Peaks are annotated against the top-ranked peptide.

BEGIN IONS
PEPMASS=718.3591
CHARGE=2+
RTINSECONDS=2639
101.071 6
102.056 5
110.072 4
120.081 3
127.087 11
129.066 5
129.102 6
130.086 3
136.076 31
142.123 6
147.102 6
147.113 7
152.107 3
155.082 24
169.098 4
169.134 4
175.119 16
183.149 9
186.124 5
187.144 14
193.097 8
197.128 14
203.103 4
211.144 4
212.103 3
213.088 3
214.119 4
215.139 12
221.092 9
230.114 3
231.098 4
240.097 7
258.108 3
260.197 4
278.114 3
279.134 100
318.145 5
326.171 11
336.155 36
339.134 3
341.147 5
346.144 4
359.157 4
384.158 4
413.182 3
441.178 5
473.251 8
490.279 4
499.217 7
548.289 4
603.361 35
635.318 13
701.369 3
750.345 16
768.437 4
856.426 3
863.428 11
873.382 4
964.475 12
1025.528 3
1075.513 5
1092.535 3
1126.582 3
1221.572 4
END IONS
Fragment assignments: 101.071 immonium Q, 102.056 immonium E, 129.102 y1-18, 130.086 y1-17, 147.113 y1, 187.144 a2, 197.128 b2-18, 215.139 b2, 260.197 y2, 326.171 b3-18, 341.147 int TEQ-18, 359.157 int TEQ, 548.289 y4, 635.318 y5, 750.345 y6, 863.428 y7, 964.475 y8, 1075.513 y9-17, 1092.535 y9, 1221.572 y10
Putative peptide: LTEQTLDSC(+57.02)QLK
Chance of being right: 99%
Precursor mass error: +0.8 ppm; Explained intensity: 27%; Bond coverage: 9 of 11; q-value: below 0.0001; Stretches of unproven order: L1-T2, C9-Q10

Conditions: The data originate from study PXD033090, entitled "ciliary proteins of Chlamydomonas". The sample under study is from Chlamydomonas reinhardtii. Recorded for this sample: strain: 21gr (CC-1690, mt+); genotype: wild type; material: cilia. The proteins were cleaved with trypsin. Instrument: Q Exactive HF; fragmentation: HCD.